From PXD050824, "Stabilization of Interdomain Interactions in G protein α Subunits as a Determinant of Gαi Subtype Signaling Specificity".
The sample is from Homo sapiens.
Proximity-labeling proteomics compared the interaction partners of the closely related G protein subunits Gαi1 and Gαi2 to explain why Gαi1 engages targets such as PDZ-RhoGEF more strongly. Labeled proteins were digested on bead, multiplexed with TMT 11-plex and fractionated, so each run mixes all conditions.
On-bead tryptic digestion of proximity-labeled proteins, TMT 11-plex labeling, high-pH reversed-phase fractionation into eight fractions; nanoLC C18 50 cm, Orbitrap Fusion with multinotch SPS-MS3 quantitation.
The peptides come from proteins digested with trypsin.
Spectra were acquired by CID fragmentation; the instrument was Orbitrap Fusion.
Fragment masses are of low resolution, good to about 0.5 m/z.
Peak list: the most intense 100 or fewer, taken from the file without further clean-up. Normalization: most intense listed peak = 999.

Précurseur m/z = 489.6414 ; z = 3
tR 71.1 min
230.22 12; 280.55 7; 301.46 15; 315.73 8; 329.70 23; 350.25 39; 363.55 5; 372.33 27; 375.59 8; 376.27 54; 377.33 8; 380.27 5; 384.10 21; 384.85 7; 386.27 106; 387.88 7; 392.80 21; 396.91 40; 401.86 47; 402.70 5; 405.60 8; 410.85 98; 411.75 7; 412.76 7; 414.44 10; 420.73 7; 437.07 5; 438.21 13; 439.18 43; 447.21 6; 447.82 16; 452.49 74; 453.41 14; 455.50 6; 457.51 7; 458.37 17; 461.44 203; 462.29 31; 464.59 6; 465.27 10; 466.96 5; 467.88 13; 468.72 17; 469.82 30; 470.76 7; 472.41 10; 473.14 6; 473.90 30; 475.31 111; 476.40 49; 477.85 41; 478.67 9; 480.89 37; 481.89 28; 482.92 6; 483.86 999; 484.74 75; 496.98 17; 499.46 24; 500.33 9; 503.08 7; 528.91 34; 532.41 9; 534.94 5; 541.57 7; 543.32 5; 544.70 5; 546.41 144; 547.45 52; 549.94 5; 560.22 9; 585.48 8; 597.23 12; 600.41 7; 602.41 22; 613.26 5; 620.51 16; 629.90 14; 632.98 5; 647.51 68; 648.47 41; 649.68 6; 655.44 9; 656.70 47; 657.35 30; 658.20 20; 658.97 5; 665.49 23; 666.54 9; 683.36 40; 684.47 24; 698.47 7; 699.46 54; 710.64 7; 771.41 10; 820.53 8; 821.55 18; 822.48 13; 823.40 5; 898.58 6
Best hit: (tmt)-GIVPSHTAVK(tmt)
Probability: 0.99
Molecular formula: C61[13C]8H117N15[15N]2O17 | Monoisotopic mass: 1465.9022 Da | Mass error: +0.1 ppm | Protein: Microtubule-actin cross-linking factor 1, isoforms 1/2/3/4/5 (MACF1, Q9UPN3) | Residues: 2320-2329 | Protein's organism: Homo sapiens | Residues whose order the peaks leave open: G1-V3, P4-S5
Labelled peaks: y1 = 376.27; y2 = 475.31; y3 = 546.41; y4 = 647.51; y5^2+ = 392.80; b3 = 499.46; b5 = 683.36; b6^2+ = 410.85; b7^2+ = 461.44; a2 = 372.33; prec-H2O^3+ = 483.86; y1 isotope = 377.33; b3 isotope = 500.33; y3 isotope = 547.45